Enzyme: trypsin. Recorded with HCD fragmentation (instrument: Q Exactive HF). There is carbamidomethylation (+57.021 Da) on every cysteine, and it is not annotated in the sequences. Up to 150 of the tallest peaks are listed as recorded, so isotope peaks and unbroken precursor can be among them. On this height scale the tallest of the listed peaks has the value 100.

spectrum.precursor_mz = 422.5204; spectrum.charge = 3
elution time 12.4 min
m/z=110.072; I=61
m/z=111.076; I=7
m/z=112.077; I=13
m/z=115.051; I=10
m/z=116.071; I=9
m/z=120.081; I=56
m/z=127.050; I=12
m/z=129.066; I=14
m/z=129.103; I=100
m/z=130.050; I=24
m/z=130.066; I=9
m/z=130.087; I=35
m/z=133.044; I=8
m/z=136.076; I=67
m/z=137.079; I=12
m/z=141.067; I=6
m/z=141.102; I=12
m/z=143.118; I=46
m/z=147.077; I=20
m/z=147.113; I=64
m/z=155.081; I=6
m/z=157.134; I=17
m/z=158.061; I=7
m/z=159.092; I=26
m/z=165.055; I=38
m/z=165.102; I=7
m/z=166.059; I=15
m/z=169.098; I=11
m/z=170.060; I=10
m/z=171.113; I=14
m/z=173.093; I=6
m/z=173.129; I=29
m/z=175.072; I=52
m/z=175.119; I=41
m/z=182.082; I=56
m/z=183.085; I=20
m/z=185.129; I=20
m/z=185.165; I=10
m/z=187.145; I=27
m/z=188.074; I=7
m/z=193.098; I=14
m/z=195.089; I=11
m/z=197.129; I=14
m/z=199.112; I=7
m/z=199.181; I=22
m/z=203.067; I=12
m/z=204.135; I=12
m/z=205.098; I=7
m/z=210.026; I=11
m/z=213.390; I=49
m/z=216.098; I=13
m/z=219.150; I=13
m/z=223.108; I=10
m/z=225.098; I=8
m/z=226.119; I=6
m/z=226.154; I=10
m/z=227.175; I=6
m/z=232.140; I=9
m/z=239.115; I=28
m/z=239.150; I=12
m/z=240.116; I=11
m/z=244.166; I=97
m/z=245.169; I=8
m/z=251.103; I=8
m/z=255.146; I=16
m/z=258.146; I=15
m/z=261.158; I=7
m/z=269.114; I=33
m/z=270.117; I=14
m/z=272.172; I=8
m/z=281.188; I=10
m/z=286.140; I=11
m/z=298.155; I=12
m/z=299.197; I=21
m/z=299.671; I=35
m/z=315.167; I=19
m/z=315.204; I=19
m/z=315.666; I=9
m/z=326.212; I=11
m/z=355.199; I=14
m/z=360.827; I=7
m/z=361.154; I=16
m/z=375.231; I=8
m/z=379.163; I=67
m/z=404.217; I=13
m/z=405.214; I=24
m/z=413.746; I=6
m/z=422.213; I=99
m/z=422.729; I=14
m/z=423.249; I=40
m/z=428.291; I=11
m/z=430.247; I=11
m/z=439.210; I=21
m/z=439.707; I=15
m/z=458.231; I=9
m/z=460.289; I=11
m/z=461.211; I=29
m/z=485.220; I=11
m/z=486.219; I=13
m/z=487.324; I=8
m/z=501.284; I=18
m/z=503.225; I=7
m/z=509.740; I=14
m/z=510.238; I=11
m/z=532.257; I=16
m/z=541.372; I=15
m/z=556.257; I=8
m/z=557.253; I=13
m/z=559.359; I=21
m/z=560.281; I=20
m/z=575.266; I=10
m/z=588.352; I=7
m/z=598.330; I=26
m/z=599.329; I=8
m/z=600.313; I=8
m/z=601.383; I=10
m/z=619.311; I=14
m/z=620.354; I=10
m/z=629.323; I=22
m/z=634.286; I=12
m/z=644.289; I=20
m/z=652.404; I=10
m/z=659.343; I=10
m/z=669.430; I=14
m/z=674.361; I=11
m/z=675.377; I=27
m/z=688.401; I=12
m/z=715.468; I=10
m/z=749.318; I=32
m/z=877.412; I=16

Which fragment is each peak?
147.11 -> y1 +K | 244.17 -> y2 +P | 634.29 -> y5 +CTE | 749.32 -> y6 +D | 877.41 -> y7 +K | 439.21 -> y7²⁺ | 203.07 -> b2 +DS | 129.10 -> y1-H2O | 130.09 -> y1-NH3 | 226.15 -> y2-H2O | 355.20 -> y3-H2O | 175.07 -> a2 | 361.15 -> a3 | 133.04 -> Imm-C(cam) | 159.09 -> Imm-W | 245.17 -> y2+i | 439.71 -> y7²⁺+i

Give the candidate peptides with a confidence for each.
DSWKDCTEPK
Estimated confidence: 99%

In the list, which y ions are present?
y1, y2, y5, y6 and y7.

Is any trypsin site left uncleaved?
1, namely after K4.

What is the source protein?
Si:ch211-137i24.10 (tm4sf21a, A2BEN8), residues 135 to 144.

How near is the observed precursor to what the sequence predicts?
Theoretical m/z = 422.5204, thus error = 0.0 ppm.